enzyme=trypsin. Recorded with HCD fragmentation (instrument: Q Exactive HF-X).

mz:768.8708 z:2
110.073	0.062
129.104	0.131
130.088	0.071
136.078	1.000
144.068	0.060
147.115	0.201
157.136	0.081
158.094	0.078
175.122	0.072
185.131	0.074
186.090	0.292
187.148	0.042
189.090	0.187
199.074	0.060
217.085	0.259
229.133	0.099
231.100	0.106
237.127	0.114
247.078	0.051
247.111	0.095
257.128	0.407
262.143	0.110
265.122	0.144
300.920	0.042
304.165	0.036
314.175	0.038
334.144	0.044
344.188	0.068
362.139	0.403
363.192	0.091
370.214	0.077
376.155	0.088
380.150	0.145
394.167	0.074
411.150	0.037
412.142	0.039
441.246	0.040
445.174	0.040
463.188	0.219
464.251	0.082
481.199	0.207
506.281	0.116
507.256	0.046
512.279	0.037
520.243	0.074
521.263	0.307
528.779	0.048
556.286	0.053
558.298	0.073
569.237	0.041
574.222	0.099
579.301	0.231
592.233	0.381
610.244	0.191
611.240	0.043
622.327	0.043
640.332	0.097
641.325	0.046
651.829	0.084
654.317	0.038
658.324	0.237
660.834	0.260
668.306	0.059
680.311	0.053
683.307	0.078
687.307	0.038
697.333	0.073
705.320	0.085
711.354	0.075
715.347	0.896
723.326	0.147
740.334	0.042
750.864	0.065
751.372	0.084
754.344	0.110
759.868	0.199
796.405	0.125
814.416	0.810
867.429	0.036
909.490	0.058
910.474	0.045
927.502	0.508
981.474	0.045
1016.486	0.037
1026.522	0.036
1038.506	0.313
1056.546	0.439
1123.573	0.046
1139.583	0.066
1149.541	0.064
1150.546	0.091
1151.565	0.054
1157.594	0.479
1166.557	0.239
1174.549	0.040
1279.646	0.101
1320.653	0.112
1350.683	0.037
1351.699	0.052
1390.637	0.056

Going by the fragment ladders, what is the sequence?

The uncharged mass of the precursor at m/z 768.8708 (2+) is 1535.727 Da.

y ions read from the C-terminal end; the starting point is water plus a proton (19.018):
y1 147.115: +128.097 = K
y2 262.143: +115.028 = D
y3 363.192: +101.049 = T
y5 521.263: +158.071 = a gap that may be A + S, or G + T (this step gives no order)
y6 658.324: +137.061 = H
y7 715.347: +57.023 = G
y8 814.416: +99.069 = V
y9 927.502: +113.086 = L/I
y10 1056.546: +129.044 = E
y11 1157.594: +101.048 = T
y12 1320.653: +163.059 = Y
Final y -> MH+: 216.08 = a gap that may be D + T, or E + S (this step gives no order)

Take a proton (1.007) as the start and read the b series from the N-terminus:
b2 217.085: +216.078 = a gap that may be D + T, or E + S (this step gives no order)
b3 380.150: +163.065 = Y
b4 481.199: +101.049 = T
b5 610.244: +129.045 = E
b6 723.326: +113.082 = L/I
b(n) 1016.486: +293.160 = a gap that may be H + R (this step gives no order)
b(n) 1174.549: +158.063 = a gap that may be A + S, or G + T (this step gives no order)
b(n) 1390.637: +216.088 = a gap that may be D + T, or E + S (this step gives no order)
From: last b ion; to: whole peptide (MH+ - H2O); difference: 128.09 = K

Result: [gap 216.078]YTELVGH[gap 158.063]TDK, incomplete where a mass is shown. Any L could be I.

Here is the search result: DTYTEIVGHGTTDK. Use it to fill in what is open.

216.078 = DT (calculated 216.075)
158.063 = GT (calculated 158.069)
Peptide mass: 1535.710 Da (calculated).

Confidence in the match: confident, 99%
Fragment assignments:
* 110.073 = Imm-H
* 129.104 = y1-H2O
* 130.088 = y1-NH3
* 136.078 = Imm-Y
* 147.115 = y1
* 189.090 = a2
* 199.074 = b2-H2O
* 217.085 = b2
* 231.100 = int(TE)
* 237.127 = int(TY-CO)
* 247.111 = int(TY-H2O)
* 262.143 = y2
* 265.122 = int(TY)
* 344.188 = int(TEI)
* 362.139 = b3-H2O
* 363.192 = y3
* 376.155 = int(YTE-H2O)
* 380.150 = b3
* 394.167 = int(YTE)
* 463.188 = b4-H2O
* 464.251 = y9 2+
* 481.199 = b4
* 521.263 = y5
* 528.779 = y10 2+
* 579.301 = y11 2+
* 592.233 = b5-H2O
* 610.244 = b5
* 651.829 = y12-H2O 2+
* 658.324 = y6
* 660.834 = y12 2+
* 697.333 = y7-H2O
* 705.320 = b6-H2O
* 711.354 = y13 2+
* 715.347 = y7
* 723.326 = b6
* 759.868 = p-H2O 2+
* 796.405 = y8-H2O
* 814.416 = y8
* 909.490 = y9-H2O
* 910.474 = y9-NH3
* 927.502 = y9
* 1016.486 = b9
* 1056.546 = y10
* 1139.583 = y11-H2O
* 1157.594 = y11
* 1174.549 = b11
* 1320.653 = y12
* 1390.637 = b13
Likely also present: NAAIQGNLAYSEER (2+, m/z 768.38): y1 175.122, b2 186.090, b3 257.128, y2 304.165, b4 370.214, y4 520.243, y5 683.307, y6 754.344, y7 867.429, y8 981.474, y10 1166.557, y11 1279.646, y12 1350.683